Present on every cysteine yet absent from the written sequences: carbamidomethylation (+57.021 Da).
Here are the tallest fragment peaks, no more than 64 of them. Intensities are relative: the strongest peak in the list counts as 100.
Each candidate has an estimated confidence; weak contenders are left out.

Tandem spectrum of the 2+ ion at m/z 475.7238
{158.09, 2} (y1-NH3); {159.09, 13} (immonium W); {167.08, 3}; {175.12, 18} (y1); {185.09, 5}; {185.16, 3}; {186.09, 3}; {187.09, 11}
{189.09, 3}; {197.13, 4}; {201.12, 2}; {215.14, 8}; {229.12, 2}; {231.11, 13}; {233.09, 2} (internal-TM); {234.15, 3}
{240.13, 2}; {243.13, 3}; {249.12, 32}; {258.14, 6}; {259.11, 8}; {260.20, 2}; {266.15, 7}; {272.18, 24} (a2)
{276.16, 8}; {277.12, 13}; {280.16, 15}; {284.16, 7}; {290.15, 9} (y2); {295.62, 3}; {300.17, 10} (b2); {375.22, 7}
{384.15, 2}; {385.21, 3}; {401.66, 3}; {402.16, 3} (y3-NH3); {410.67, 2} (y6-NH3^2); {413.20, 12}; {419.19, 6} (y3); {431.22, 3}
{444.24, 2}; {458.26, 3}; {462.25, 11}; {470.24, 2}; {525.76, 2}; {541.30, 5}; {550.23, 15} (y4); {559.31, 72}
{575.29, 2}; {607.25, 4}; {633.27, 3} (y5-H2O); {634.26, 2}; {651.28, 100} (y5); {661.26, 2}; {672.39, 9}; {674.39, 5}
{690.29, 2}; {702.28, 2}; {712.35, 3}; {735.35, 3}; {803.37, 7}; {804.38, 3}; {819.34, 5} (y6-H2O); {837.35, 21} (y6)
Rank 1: LWTMEDR
Reliability: confident, 99%
Modifications: none
Calculated monoisotopic mass: 949.4328 Da
Bonds covered: 6 of 6
Observed mass: 949.433 Da
Probable second peptide in the scan: EFIPSVEK/2 at m/z 474.76, with y2 276.16, b2 277.12, y3 375.22, y4 462.25, y5 559.31, y6 672.39

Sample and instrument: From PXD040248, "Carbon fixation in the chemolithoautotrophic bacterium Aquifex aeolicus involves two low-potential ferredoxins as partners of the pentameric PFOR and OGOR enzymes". Taxon: Aquifex aeolicus. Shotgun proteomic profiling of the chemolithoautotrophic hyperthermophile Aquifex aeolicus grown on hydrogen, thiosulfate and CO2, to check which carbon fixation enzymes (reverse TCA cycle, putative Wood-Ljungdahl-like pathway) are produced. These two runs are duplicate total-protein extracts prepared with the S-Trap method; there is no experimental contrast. Conditions of this sample: strain: VF5; material: cells; medium: SME mineral medium with thiosulfate under H2/CO2; time: late exponential phase; extract: total protein extract (5% SDS), S-Trap digestion. For digestion, trypsin was used. The measurements used Q Exactive as the mass spectrometer and HCD for fragmentation.